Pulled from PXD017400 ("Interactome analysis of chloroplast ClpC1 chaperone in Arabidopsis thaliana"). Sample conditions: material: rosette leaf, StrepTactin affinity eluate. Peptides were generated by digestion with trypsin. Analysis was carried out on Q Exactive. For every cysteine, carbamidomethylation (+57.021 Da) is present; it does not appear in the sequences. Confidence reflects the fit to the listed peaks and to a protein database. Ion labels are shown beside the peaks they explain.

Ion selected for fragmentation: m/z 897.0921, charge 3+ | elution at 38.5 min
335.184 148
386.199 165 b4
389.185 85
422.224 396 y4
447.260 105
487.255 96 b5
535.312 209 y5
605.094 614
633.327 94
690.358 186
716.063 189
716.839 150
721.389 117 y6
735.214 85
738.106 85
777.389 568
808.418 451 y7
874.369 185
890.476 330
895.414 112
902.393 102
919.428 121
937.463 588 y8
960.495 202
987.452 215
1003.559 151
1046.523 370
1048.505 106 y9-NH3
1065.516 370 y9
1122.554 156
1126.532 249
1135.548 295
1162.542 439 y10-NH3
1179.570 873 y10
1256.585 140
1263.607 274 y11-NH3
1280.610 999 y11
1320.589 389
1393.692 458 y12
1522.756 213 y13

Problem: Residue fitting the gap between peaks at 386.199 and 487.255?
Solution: A difference of 101.056 is observed; it matches threonine (T), residue mass 101.048.

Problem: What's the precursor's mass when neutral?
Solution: It comes to 2688.254 Da, via (m/z − 1.00728) × 3.

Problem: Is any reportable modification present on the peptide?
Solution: No, there is none to report.

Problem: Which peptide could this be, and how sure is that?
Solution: SAQVTESTDFTELTNQESWLSSTK
How sure: 99%

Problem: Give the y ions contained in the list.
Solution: y4, y5, y6, y7, y8, y9, y10, y11, y12 and y13.